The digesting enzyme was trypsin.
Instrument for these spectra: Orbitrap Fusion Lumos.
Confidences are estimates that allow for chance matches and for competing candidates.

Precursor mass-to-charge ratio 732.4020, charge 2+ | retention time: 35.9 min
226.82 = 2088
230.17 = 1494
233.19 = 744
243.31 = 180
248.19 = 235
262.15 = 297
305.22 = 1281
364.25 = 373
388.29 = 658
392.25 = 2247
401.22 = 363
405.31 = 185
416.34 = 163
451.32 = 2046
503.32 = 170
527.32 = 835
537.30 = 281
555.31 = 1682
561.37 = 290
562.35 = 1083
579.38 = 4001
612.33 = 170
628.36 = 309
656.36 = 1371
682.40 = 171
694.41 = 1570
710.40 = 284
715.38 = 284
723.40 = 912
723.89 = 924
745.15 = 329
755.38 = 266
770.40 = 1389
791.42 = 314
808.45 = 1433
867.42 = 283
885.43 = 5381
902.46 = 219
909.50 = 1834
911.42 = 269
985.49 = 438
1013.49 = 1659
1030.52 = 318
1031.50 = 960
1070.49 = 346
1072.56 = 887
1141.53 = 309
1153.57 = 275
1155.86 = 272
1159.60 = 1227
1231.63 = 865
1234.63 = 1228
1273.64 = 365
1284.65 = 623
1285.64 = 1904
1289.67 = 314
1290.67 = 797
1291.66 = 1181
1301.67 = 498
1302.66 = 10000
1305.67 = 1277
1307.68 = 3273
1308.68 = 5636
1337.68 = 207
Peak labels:
b5+	885.43
y2+	579.38
b1+	392.25
y1+	451.32
y5+	909.50
b2+	555.31
b6+	1013.49
y3+	694.41
y4+	808.45
b4+	770.40
b3+	656.36
tag ion	305.22
y2-NH3+	562.35
p-NH3++	723.89
p-H2O++	723.40
y6+	1072.56
a2+	527.32
a6+	985.49
a1+	364.25
y4-NH3+	791.42
a3+	628.36
y2-H2O+	561.37
b5-H2O+	867.42
b2-H2O+	537.30
Likeliest peptide: (+304.21)-SYTNDQK(+304.21)
Probability correct: 99%
Calculated mass: 1462.7913 Da
Bonds covered: 6 of 6
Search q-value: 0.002
Protein: Glyceraldehyde-3-phosphate dehydrogenase (gapdh, Q6MP20)
Protein positions: 180-186
Observed mass: 1462.789 Da
Cleavage: one end was not made by the enzyme
Order not fixed by the main ion series: none